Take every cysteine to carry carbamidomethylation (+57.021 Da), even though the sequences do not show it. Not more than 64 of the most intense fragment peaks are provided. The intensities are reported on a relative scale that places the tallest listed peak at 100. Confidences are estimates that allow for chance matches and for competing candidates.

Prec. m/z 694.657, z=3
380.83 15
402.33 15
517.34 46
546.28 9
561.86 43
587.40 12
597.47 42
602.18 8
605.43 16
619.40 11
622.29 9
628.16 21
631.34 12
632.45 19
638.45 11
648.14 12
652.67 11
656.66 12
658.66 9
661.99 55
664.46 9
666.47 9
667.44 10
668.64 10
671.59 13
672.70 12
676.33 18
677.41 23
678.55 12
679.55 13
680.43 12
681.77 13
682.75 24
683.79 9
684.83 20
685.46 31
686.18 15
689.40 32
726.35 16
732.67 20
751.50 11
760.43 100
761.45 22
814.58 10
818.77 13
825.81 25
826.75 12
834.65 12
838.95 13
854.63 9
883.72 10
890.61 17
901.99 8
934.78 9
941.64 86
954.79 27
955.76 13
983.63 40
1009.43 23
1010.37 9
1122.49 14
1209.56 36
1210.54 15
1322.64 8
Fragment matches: y(7) = 760.43; y(17)^2 = 941.64; b(12)^2 = 661.99; y(4) = 517.34; b(11) = 1209.56; y(6) = 689.40; b(18)^2 = 954.79; y(7) M+1 = 761.45; y(5) = 632.45; b(11)^2 = 605.43; y(3) = 402.33; b(11) M+1 = 1210.54; y(7)^2 = 380.83; y(12)^2 = 587.40; b(5) = 631.34; b(12) = 1322.64
Best match: SIPFWDYGGDAIAGDDNIR (very strong)
Modifications: none
Calculated mass: 2080.9490 Da
Intensity explained: 41%
Cleavages seen: 10 of 18
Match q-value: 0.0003
Measured neutral mass: 2080.949 Da

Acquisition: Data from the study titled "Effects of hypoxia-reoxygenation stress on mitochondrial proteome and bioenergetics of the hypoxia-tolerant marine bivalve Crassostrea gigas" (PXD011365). The sample originates from Magallana gigas. Proteins were cut into peptides with trypsin. Fragmentation type: CID. Fragment masses are of low resolution, good to about 0.5 m/z.